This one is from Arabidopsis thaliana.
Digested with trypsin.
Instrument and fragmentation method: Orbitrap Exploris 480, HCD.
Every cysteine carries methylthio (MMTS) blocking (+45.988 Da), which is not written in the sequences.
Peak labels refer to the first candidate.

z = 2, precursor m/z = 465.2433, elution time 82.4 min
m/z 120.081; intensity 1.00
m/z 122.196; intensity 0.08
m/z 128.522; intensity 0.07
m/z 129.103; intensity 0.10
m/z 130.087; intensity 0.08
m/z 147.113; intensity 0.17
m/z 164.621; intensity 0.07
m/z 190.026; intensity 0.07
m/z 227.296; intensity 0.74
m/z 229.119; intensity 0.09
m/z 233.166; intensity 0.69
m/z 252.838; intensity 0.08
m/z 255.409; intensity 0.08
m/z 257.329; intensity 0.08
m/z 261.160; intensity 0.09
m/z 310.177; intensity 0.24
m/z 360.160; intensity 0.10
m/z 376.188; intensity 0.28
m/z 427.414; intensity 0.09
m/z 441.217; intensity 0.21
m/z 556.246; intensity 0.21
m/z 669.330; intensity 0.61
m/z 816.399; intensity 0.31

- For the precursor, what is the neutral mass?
  Taking the proton mass 1.00728 off the m/z and then multiplying by 2 gives 928.472 Da.

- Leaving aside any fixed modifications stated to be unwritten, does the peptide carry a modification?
  No.

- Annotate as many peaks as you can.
  y1 +K at 147.113, y2 +Y at 310.177, y3 +M at 441.217, y4 +D at 556.246, y5 +L at 669.330, y6 +F at 816.399, b2 +LF at 261.160, y1-H2O at 129.103, y1-NH3 at 130.087, a2 at 233.166, int(LD) at 229.119, int(LDM) at 360.160, int(FLD) at 376.188, imm F at 120.081

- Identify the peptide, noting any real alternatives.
  LFLDMYK - 99%

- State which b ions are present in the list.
  b2.